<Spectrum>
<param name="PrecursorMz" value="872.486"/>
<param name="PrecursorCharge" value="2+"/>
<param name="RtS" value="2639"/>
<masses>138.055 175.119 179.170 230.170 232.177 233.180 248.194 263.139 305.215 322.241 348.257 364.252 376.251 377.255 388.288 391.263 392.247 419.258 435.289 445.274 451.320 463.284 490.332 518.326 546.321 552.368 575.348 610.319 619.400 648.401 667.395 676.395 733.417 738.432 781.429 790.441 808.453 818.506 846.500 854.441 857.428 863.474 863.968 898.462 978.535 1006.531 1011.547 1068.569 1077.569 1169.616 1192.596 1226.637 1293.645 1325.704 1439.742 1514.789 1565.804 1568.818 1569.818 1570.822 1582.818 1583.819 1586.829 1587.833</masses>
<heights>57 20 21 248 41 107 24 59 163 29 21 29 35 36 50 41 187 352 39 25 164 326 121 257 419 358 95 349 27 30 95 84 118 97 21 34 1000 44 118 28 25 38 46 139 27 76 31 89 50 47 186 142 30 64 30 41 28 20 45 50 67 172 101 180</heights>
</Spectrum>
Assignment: [+304.2071]-NVGTGLC[+57.0215]ADTK[+304.2071] - high
Modifications: a TMTpro tag on the N-terminus, carbamidomethylation on C7 and a TMTpro tag on K11 | Formula: C61[13C]14H128N16[15N]4O24S | Monoisotopic mass: 1742.9482 Da | Matched intensity: 44% | Bonds covered: 10 of 10 | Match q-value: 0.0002 | Species: Homo sapiens | Measured neutral mass: 1742.957 Da
Matched peaks: cleaved tag (305.215) | a1 (391.263) | b1 (419.258) | y1 (451.320) | a2 (490.332) | b2 (518.326) | y2 (552.368) | b3 (575.348) | a4 (648.401) | y3 (667.395) | b4 (676.395) | b5 (733.417) | y4 (738.432) | a6 (818.506) | b6 (846.500) | p-H2O 2+ (863.474) | p-NH3 2+ (863.968) | y5 (898.462) | a7 (978.535) | b7 (1006.531) | y6 (1011.547) | y7 (1068.569) | b8 (1077.569) | y8 (1169.616) | b9 (1192.596) | y9 (1226.637) | b10 (1293.645) | y10 (1325.704)

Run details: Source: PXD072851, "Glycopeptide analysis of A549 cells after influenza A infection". Sample details: organism: Homo sapiens; influenza A virus; strain: A549; material: cells; fraction: F14. The sample was digested using trypsin. Fragmentation method: HCD.